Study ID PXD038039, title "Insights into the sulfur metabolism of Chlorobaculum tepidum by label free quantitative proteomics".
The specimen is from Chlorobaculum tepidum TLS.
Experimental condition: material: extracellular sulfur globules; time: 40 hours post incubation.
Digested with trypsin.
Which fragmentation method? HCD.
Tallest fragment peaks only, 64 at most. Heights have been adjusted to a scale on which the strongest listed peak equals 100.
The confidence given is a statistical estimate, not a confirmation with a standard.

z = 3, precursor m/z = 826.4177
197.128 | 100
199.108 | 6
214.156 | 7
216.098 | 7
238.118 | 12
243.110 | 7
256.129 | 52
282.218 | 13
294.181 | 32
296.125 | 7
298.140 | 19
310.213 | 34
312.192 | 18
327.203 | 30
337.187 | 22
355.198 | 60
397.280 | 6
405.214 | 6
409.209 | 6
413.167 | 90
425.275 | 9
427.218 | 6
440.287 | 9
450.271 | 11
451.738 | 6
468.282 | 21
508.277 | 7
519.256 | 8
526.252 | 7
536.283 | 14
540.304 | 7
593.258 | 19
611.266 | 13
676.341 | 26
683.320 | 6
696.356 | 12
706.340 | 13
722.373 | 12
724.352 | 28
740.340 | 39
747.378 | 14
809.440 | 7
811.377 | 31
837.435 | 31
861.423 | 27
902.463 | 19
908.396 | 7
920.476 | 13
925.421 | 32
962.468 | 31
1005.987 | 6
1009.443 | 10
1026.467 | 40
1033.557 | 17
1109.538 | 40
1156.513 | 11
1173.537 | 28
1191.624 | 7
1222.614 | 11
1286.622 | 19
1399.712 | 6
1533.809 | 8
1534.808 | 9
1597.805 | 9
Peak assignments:
y2 294.18
y4 536.28
y5 683.32
y6 740.34
y7 811.38
y8 925.42
y9 1026.47
y10 1173.54
y11 1286.62
y12 1399.71
y14 1597.81
b3 256.13
b4 355.20
b5 468.28
b12 1191.62
y3-NH3 405.21
y4-NH3 519.26
y6-CH4SO 676.34
y7-CH4SO 747.38
y8-CH4SO 861.42
y8-NH3 908.40
y9-CH4SO 962.47
y9-NH3 1009.44
y10-CH4SO 1109.54
y10-NH3 1156.51
y11-CH4SO 1222.61
y14-CH4SO 1533.81
b3-H2O 238.12
b4-H2O 337.19
b5-H2O 450.27
b15-H2O 1534.81
a4 327.20
a5 440.29
int. NAG 243.11
int. PAE 298.14
int. PVI 310.21
int. PTL 312.19
int. PAED 413.17
int. PTLL 425.28
int. DPTL 427.22
int. PAEDPT 611.27
Top hit: SAPVIPAEDPTLLFTNAGM(ox)NQFK (confident, 99%)
PTMs: oxidation on M19; Chemical formula: C111H173N27O35S; Error: +0.2 ppm; Explained intensity: 71%; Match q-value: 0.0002; From protein: Alanine--tRNA ligase (alaS, Q8KG04); Residues: 24-46; Residues the ladder does not order: S1-P3, P6-D9, P10-T11, N20-Q21, F22-K23